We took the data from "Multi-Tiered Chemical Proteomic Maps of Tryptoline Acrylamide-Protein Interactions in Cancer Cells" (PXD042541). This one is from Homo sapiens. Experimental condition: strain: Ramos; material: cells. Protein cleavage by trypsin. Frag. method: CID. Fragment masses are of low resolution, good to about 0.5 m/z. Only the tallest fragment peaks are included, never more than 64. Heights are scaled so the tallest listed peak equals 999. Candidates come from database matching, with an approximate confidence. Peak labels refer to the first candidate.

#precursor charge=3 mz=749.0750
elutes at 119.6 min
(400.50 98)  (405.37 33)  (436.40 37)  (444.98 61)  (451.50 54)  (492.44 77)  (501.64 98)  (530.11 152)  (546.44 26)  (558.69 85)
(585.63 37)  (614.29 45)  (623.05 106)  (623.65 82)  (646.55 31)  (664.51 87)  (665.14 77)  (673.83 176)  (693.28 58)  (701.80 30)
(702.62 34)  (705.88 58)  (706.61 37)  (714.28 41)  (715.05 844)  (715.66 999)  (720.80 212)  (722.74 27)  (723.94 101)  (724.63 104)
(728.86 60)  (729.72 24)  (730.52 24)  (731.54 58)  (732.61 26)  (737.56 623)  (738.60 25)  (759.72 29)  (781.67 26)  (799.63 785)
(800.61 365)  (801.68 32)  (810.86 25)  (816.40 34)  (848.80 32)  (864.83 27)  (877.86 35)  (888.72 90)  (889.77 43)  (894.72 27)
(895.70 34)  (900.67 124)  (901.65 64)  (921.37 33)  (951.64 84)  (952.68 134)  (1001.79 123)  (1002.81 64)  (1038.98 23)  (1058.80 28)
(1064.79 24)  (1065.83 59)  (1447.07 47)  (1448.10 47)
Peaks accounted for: 405.37 -> y(3), 492.44 -> y(4), 702.62 -> y(6), 799.63 -> y(7), 400.50 -> y(7)++, 900.67 -> y(8), 436.40 -> b(1), 646.55 -> b(3), 759.72 -> b(4), 888.72 -> b(5), 1058.80 -> b(7), 530.11 -> b(7)++, 558.69 -> b(8)++, 673.83 -> b(10)++, 1447.07 -> b(11), 723.94 -> b(11)++, 877.86 -> b(14)++, 921.37 -> b(15)++, 781.67 -> y(7)-H2O, 664.51 -> b(10)-H2O++, 715.05 -> b(11)-H2O++, 501.64 -> y(9)++ or b(6)++, 623.05 -> y(12)++ or b(9)++, 1001.79 -> b(6) or y(9), 889.77 -> b(5) 13C, 901.65 -> y(8) 13C, 1448.10 -> b(11) 13C
Proposed sequence: [TMTpro]-MPLLELGGETTPPLSTER
Posterior probability: 0.99
Runners-up: none close
Mods: a TMTpro tag on the N-terminus
Share of listed intensity explained: 48%
Source protein: Beta/gamma crystallin domain-containing protein 1 (CRYBG1, Q9Y4K1)
Protein positions: 923-940
Residues the ladder does not order: P2-L3, L6-G7, E9-T10, P13-L14, T16-R18